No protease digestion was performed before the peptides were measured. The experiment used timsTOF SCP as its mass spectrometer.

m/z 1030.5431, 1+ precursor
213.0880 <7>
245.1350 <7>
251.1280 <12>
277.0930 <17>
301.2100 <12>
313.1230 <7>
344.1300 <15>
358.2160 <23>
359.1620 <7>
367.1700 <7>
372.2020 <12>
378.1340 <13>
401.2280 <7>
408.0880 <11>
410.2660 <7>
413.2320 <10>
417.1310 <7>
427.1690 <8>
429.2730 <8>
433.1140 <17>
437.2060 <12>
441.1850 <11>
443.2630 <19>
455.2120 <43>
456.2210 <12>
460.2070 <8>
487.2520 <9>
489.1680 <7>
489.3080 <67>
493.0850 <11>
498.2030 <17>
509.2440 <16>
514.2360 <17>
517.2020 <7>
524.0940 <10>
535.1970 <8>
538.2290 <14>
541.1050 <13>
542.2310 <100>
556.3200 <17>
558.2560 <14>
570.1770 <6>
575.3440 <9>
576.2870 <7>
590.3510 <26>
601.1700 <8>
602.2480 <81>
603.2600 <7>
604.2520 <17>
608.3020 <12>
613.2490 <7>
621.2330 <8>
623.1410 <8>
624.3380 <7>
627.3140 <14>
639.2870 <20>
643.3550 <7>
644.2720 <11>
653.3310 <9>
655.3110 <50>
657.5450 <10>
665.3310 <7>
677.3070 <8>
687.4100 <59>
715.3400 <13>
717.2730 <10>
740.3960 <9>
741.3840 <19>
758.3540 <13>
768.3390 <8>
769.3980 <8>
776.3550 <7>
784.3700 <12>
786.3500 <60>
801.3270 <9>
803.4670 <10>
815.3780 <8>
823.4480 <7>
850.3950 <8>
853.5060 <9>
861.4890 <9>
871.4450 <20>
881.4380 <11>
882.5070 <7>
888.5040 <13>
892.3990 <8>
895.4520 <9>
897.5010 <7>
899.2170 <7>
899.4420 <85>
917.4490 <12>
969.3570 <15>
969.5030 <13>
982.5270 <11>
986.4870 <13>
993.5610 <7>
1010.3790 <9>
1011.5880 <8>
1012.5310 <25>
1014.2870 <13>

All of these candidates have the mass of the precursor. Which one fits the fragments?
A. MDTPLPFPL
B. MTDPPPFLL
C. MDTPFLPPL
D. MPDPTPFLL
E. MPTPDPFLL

Answer: D
b and y ions that find a matching peak: 3 for A, 5 for B, 1 for C, 9 for D and 5 for E.

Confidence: 0.99
Peak annotations:
344.1300  b3
358.2160  int. PFL
441.1850  b4
489.3080  y4
514.2360  a5
542.2310  b5
556.3200  int. PTPFL
590.3510  y5
639.2870  b6
655.3110  int. PDPTPF
687.4100  y6
758.3540  a7
768.3390  b7-H2O
786.3500  b7
871.4450  a8
881.4380  b8-H2O
899.4420  b8
1012.5310  p-H2O